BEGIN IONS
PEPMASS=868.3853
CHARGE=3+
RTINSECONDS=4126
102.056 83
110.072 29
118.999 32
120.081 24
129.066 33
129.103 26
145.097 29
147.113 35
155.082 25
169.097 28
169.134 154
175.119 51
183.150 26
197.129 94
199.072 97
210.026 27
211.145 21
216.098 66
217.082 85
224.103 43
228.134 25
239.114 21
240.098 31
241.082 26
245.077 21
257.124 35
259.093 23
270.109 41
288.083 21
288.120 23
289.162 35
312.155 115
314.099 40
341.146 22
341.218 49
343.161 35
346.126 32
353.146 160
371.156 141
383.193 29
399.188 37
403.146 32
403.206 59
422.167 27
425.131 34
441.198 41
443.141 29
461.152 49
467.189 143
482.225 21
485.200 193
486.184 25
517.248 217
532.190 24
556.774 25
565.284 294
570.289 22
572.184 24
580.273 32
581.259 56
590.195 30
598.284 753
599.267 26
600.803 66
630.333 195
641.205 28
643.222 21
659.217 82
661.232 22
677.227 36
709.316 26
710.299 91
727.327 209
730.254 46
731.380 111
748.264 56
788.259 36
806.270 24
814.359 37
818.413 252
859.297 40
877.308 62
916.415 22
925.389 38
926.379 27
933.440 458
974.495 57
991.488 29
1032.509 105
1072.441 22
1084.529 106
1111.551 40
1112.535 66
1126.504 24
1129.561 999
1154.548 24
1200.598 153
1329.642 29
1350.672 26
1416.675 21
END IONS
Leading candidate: [Gln->pyro-Glu]-QSATNLESEEDSEAPVDSTLNNNR
Confidence: very high, 99%
Mods: cyclisation to pyroglutamate on the N-terminus
Precursor error: +2.8 ppm
Intensity explained: 80%
Backbone bonds with an ion: 21 of 23
From protein: Glutamine and serine-rich protein 1 (QSER1, Q2KHR3)
Precursor neutral mass: 2602.134 Da
Order not shown by the fragments: Q1-S2
Fragment assignments: 102.056 is immonium E; 169.097 is internal AP; 169.134 is internal PV-CO; 175.119 is y1; 197.129 is internal PV; 199.072 is b2; 216.098 is internal TN; 217.082 is internal ES; 228.134 is internal NL; 241.082 is internal EE-H2O; 245.077 is internal ED; 259.093 is internal EE; 270.109 is b3; 288.120 is internal SEA; 289.162 is y2; 312.155 is internal PVD; 343.161 is a4; 346.126 is internal ESE; 353.146 is b4-H2O; 371.156 is b4; 383.193 is internal APVD; 399.188 is internal PVDS; 403.146 is internal DSEA; 403.206 is y3; 461.152 is internal SEED; 467.189 is b5-H2O; 485.200 is b5; 517.248 is y4; 556.774 is y10-NH3++; 565.284 is y10++; 570.289 is a6; 580.273 is b6-H2O; 581.259 is b6-NH3; 598.284 is b6; 600.803 is y11++; 630.333 is y5; 709.316 is b7-H2O; 710.299 is b7-NH3; 727.327 is b7; 731.380 is y6; 814.359 is b8; 818.413 is y7; 916.415 is y8-NH3; 925.389 is b9-H2O; 926.379 is b9-NH3; 933.440 is y8; 1032.509 is y9; 1072.441 is b10; 1111.551 is y10-H2O; 1112.535 is y10-NH3; 1129.561 is y10; 1200.598 is y11; 1329.642 is y12; 1416.675 is y13

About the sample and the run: The biological material was derived from Homo sapiens. Sample conditions: strain: U2OS; material: cells; method: Q Exactive HF. The proteins had been digested by trypsin. Fragmentation | HCD.